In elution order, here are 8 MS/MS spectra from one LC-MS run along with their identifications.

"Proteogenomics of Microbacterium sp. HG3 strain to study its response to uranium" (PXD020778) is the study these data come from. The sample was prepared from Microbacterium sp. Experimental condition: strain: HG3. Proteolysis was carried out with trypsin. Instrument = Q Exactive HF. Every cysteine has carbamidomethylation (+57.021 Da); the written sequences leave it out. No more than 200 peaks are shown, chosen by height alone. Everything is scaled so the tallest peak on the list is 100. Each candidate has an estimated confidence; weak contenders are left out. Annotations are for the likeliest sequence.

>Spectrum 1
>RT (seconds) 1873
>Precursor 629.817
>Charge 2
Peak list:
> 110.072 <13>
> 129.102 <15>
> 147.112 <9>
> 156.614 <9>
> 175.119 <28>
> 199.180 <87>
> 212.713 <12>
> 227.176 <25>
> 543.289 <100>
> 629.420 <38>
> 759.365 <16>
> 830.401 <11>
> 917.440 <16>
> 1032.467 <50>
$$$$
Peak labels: 175.119 = y1 +R | 543.289 = y5 | 759.365 = y7 +TD | 830.401 = y8 +A | 917.440 = y9 +S | 1032.467 = y10 +D | 227.176 = b2 +LL | 199.180 = a2
Match: LLDSATDPAAER 0.99
Modified residues: none
Molecular formula: C52H87N15O21

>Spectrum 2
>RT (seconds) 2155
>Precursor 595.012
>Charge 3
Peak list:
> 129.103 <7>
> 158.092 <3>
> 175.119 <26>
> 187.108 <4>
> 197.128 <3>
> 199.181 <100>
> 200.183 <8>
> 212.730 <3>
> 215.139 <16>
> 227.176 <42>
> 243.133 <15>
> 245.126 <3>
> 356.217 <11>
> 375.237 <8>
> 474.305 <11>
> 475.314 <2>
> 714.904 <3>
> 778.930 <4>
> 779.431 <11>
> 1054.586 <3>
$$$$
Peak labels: 175.119 = y1 +R | 375.237 = y3 +LS | 474.305 = y4 +V | 778.930 = y13(2+) | 227.176 = b2 +IL | 356.217 = b3 +E | 158.092 = y1-NH3 | 245.126 = y2-NH3 | 1054.586 = y9-NH3 | 199.181 = a2 | 215.139 = int. LE-CO | 243.133 = int. LE | 200.183 = a2 M+1
Match: ILELDKNRNNVVLSR 0.90
Modified residues: none
Molecular formula: C76H135N25O24

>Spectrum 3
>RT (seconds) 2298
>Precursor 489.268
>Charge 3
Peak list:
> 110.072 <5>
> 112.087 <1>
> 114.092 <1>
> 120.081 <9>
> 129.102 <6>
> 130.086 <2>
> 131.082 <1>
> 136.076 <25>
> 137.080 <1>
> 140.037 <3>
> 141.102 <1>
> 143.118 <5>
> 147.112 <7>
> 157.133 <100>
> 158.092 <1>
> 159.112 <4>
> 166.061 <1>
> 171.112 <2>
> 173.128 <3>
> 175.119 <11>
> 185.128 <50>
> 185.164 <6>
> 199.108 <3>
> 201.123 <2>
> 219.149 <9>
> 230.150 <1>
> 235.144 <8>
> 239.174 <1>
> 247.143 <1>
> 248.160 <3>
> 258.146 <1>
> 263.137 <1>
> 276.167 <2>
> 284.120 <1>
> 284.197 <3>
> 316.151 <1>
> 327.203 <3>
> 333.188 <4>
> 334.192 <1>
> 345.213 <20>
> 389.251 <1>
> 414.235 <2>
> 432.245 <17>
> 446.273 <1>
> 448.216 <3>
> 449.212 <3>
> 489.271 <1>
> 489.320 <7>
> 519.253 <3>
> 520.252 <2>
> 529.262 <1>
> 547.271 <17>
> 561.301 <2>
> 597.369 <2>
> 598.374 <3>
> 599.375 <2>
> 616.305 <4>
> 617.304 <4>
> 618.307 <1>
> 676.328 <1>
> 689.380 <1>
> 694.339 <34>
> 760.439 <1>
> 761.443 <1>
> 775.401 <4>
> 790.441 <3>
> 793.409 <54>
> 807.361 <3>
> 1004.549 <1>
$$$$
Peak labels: 175.119 = y1 +R | 276.167 = y2 +T | 333.188 = y3 +G | 446.273 = y4 +L | 561.301 = y5 +D | 676.328 = y6 +D | 775.401 = y7 +V | 158.092 = y1-NH3 | 489.271 = p(3+) | 110.072 = imm. H | 112.087 = imm. R-NH3 | 334.192 = y3 M+1
Match: RGLHGAVVDDLGTR 0.90
Modified residues: none
Molecular formula: C61H104N22O20

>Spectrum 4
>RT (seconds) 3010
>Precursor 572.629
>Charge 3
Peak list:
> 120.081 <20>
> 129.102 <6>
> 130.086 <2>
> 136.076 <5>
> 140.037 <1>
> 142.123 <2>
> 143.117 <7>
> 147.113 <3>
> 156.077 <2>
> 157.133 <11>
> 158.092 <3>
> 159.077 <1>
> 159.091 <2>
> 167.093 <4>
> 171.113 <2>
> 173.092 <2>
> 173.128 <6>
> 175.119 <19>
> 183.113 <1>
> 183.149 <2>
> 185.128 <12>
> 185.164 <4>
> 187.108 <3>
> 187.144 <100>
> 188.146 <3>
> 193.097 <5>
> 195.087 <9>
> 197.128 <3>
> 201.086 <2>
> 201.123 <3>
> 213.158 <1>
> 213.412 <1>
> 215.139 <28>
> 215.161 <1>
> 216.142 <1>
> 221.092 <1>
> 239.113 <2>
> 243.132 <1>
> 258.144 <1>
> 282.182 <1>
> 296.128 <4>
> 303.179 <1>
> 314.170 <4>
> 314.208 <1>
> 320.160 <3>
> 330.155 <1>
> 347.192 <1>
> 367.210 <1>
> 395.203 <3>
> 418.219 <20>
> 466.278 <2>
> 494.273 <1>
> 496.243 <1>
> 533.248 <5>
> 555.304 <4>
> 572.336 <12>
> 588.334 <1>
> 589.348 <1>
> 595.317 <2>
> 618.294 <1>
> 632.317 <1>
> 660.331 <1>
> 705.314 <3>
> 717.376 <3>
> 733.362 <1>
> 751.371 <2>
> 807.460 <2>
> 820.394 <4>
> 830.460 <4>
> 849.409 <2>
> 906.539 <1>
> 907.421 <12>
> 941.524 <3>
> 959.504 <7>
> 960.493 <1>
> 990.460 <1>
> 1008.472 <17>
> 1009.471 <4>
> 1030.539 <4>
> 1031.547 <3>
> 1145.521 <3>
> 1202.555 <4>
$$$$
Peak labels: 175.119 = y1 +R | 418.219 = y3 +GW | 533.248 = y4 +D | 632.317 = y5 +V | 733.362 = y6 +T | 820.394 = y7 +S | 907.421 = y8 +S | 1008.472 = y9 +T | 1145.521 = y10 +H | 1202.555 = y11 +G | 751.371 = y14(2+) +VSI | 215.139 = b2 +TL | 314.208 = b3 +V | 158.092 = y1-NH3 | 990.460 = y9-H2O | 197.128 = b2-H2O | 187.144 = a2 | 143.117 = int. IG-CO | 167.093 = int. GH-CO | 171.113 = int. IG | 173.128 = int. SI-CO | 183.113 = int. SI-H2O | 185.164 = int. LV-CO | 187.108 = int. VS | 195.087 = int. GH | 201.123 = int. SI | 213.158 = int. LV | 239.113 = int. HT | 258.144 = int. SIG | 395.203 = int. SIGH | 159.091 = imm. W | 188.146 = a2 M+1 | 216.142 = b2 M+1 | 1009.471 = y9 M+1
Match: TLVSIGHTSSTVDGWR 0.99
Modified residues: none
Molecular formula: C74H118N22O25

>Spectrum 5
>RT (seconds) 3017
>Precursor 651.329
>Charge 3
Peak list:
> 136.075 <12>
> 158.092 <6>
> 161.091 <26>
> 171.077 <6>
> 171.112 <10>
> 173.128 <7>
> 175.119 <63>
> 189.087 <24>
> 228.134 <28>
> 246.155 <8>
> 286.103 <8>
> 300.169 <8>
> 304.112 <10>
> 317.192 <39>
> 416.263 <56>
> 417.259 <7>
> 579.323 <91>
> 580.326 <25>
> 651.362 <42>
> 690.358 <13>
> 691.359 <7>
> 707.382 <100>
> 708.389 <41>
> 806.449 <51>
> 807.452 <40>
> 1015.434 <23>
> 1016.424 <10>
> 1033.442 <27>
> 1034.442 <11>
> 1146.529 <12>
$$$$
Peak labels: 175.119 = y1 +R | 246.155 = y2 +A | 317.192 = y3 +A | 416.263 = y4 +V | 579.323 = y5 +Y | 707.382 = y6 +Q | 806.449 = y7 +V | 189.087 = b2 +TS | 304.112 = b3 +D | 1033.442 = b10 | 1146.529 = b11 +I | 158.092 = y1-NH3 | 300.169 = y3-NH3 | 690.358 = y6-NH3 | 171.077 = b2-H2O | 286.103 = b3-H2O | 1015.434 = b10-H2O | 1016.424 = b10-NH3 | 161.091 = a2 | 171.112 = int. VA | 228.134 = int. VQ | 136.075 = imm. Y | 580.326 = y5 M+1 | 691.359 = y6-NH3 M+1 | 708.389 = y6 M+1 | 807.452 = y7 M+1 | 1034.442 = b10 M+1
Match: TSDVQKGDDSIVQYVAAR 0.99
Modified residues: none
Molecular formula: C82H134N24O31

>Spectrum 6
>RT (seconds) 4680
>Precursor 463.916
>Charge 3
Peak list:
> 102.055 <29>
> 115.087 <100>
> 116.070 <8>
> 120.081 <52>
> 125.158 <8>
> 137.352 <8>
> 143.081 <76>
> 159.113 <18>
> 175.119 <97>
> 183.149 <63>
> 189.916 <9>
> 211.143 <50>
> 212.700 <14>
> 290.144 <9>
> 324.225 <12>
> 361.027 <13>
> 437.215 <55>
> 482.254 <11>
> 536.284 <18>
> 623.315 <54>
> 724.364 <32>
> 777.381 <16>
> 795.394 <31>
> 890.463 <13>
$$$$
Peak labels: 175.119 = y1 +R | 290.144 = y2 +D | 437.215 = y3 +F | 536.284 = y4 +V | 623.315 = y5 +S | 724.364 = y6 +T | 795.394 = y7 +A | 143.081 = b2 +AA | 482.254 = b5 +EPL | 777.381 = y7-H2O | 890.463 = y8-H2O | 115.087 = a2 | 183.149 = int. PL-CO | 211.143 = int. PL | 324.225 = int. PLL | 102.055 = imm. E | 120.081 = imm. F
Match: AAEPLLATSVFDR 0.99
Modified residues: none
Molecular formula: C62H100N16O20
Protein match: ATP-dependent Clp protease proteolytic subunit (NMQ05_07515, A0ACD4B9Y4)

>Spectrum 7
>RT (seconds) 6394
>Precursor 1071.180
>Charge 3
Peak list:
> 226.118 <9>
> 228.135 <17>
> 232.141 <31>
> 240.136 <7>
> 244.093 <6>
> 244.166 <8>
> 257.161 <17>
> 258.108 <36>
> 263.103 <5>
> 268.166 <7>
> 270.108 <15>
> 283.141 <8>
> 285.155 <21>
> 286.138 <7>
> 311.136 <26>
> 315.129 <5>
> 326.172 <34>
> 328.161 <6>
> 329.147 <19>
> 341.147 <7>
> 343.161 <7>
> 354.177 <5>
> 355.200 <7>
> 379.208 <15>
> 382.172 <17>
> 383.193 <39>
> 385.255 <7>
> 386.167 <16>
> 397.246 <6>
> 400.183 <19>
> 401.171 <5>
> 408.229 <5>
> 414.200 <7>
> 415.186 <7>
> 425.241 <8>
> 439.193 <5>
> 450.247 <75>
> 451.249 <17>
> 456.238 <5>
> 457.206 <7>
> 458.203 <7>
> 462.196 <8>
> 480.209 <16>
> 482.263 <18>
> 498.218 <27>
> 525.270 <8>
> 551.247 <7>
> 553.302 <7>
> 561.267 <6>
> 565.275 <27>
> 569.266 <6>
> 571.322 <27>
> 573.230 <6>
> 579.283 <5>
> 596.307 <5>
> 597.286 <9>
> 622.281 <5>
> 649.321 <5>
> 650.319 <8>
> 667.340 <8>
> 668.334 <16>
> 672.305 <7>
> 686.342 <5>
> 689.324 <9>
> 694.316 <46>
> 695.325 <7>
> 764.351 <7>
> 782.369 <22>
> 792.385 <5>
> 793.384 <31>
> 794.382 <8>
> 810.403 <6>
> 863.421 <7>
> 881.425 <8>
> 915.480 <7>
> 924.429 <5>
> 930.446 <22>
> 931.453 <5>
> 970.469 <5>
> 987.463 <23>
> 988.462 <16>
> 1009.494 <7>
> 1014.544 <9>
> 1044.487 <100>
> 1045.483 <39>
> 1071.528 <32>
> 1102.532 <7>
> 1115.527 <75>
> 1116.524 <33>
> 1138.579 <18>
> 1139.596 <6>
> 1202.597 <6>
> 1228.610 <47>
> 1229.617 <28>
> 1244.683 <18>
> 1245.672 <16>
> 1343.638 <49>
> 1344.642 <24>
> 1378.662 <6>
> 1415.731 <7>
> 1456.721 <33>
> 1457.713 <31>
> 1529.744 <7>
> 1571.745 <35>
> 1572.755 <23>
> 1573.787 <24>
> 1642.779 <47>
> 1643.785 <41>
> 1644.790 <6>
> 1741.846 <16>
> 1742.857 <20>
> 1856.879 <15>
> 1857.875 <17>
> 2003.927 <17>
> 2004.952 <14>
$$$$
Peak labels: 232.141 = y2 +GR | 379.208 = y3 +F | 450.247 = y4 +A | 565.275 = y5 +D | 283.141 = y5(2+) | 694.316 = y6 +E | 793.384 = y7 +V | 930.446 = y8 +H | 987.463 = y9 +G | 1044.487 = y10 +G | 1115.527 = y11 +A | 1228.610 = y12 +L | 1343.638 = y13 +D | 1456.721 = y14 +L | 1571.745 = y15 +D | 1642.779 = y16 +A | 1741.846 = y17 +V | 1856.879 = y18 +D | 2003.927 = y19 +F | 285.155 = b4 | 400.183 = b5 +D | 457.206 = b6 +G | 667.340 = b8 +PL | 782.369 = b9 +D | 1009.494 = b11 +VQ | 382.172 = b5-H2O | 439.193 = b6-H2O | 764.351 = b9-H2O | 863.421 = b10-H2O | 257.161 = a4 | 228.135 = int. VQ | 244.093 = int. ADG | 258.108 = int. AAD | 263.103 = int. FD | 268.166 = int. GPL | 270.108 = int. DGP | 286.138 = int. DVA | 315.129 = int. AADG | 326.172 = int. PLD | 328.161 = int. QAQ | 329.147 = int. AAAD | 341.147 = int. ADGP | 343.161 = int. DVQ | 383.193 = int. DGPL | 414.200 = int. DVQA | 425.241 = int. PLDV | 462.196 = int. AQFD | 553.302 = int. PLDVQ | 451.249 = y4 M+1 | 695.325 = y6 M+1 | 794.382 = y7 M+1 | 931.453 = y8 M+1 | 988.462 = y9 M+1 | 1045.483 = y10 M+1 | 1116.524 = y11 M+1 | 1229.617 = y12 M+1 | 1344.642 = y13 M+1 | 1457.713 = y14 M+1 | 1572.755 = y15 M+1 | 1643.785 = y16 M+1 | 1644.790 = y16 M+2 | 1742.857 = y17 M+1 | 1857.875 = y18 M+1
Match: AAAADGPLDVQAQFDVADLDLAGGHVEDAFGR 0.99
Modified residues: none
Molecular formula: C139H211N39O49

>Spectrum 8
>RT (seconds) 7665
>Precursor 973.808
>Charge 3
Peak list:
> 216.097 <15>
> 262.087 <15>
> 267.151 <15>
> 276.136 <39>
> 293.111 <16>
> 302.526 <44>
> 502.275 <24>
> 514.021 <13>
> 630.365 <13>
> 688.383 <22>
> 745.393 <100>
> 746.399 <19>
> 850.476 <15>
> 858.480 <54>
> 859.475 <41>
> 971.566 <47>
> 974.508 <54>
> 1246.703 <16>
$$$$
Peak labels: 502.275 = y4 | 688.383 = y6 +SV | 745.393 = y7 +G | 858.480 = y8 +L | 971.566 = y9 +I | 1246.703 = y11 +FQ | 262.087 = b2 +M(ox)N | 216.097 = int. SQ | 276.136 = int. QF | 746.399 = y7 M+1
Match: M(ox)NSVSGSSESESISQFFQILGSVAQQR 0.90
Modified residues: oxidation on M1
Molecular formula: C122H195N35O46S